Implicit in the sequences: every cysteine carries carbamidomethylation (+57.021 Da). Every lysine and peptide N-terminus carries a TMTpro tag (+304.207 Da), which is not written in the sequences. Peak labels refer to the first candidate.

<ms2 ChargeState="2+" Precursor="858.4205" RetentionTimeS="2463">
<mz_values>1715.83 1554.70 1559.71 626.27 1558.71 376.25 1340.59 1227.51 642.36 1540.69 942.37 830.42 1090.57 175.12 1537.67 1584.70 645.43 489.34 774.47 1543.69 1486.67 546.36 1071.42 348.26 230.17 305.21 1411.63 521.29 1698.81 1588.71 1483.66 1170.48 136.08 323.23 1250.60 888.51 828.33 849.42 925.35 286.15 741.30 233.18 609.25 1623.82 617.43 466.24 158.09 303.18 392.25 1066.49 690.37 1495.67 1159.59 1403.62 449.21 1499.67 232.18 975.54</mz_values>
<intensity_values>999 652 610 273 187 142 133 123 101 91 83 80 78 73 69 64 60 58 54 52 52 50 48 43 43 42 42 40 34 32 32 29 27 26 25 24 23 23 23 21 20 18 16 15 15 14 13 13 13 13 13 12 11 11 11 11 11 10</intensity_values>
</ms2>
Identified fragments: parent at 1715.83, y4 at 626.27, b1 at 376.25, y11 at 1340.59, y10 at 1227.51, y7 at 942.37, b8 at 1090.57, y1 at 175.12, b4 at 645.43, b2 at 489.34, b5 at 774.47, b3 at 546.36, y8 at 1071.42, a1 at 348.26, whole tag at 305.21, y9 at 1170.48, imm. Y at 136.08, b9 at 1250.60, b6 at 888.51, y6 at 828.33, parent-H2O++ at 849.42, y7-NH3 at 925.35, y2-NH3 at 286.15, y5 at 741.30, y4-NH3 at 609.25, a4 at 617.43, y3 at 466.24, y1-NH3 at 158.09, y2 at 303.18, y3-NH3 at 449.21, b7 at 975.54
First choice: ALGVENSDCYQR
Confidence in the match: 99%
Modifications: only the fixed ones
Molecular formula: C65[13C]7H115N19[15N]2O25S
Error: -0.3 ppm
Cleavages seen: 11 of 11
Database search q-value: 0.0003
From protein: Major facilitator superfamily domain-containing 4A (RGD1566090_predicted, A6IC41)

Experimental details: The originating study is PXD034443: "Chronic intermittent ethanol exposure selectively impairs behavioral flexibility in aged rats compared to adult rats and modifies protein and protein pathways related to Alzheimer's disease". This one is from Rattus norvegicus. The sample: material: hippocampus; time: young adult (8 weeks old at start); tmt mix: ethanol gavage and water gavage rats; fraction: 18. Peptides were generated by digestion with trypsin. The instrument in this experiment was Q Exactive HF.